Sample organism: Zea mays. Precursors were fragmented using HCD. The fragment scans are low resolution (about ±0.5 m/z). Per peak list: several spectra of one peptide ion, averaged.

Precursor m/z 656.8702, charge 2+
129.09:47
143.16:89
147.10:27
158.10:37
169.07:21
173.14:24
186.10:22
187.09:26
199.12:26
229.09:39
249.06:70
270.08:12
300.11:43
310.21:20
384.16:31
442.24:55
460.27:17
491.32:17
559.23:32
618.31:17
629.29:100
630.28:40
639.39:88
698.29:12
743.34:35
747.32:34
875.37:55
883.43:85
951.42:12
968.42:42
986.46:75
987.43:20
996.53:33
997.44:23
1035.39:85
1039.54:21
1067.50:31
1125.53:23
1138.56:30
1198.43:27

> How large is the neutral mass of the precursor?
1311.726 Da, the result of (m/z minus 1.00728) times 2.

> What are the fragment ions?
{"629.29": "y7+", "986.46": "y10+", "442.24": "b4+", "883.43": "b9+", "996.53": "b10+", "1067.50": "b11+", "1138.56": "b12+", "229.09": "y2-NH3+", "300.11": "y3-NH3+", "1125.53": "y11-NH3+", "310.21": "b3-NH3+", "143.16": "a2+", "1039.54": "a11+", "630.28": "y7+ isotope", "987.43": "y10+ isotope", "997.44": "b10+ isotope"}

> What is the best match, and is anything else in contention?
GLRDEIAAGIAAR
Conf.: 0.99

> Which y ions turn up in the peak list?
y7 and y10.

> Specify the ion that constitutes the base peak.
Peak at m/z 629.29, assigned y7+: the last 7 residues (AAGIAAR), charge 1+.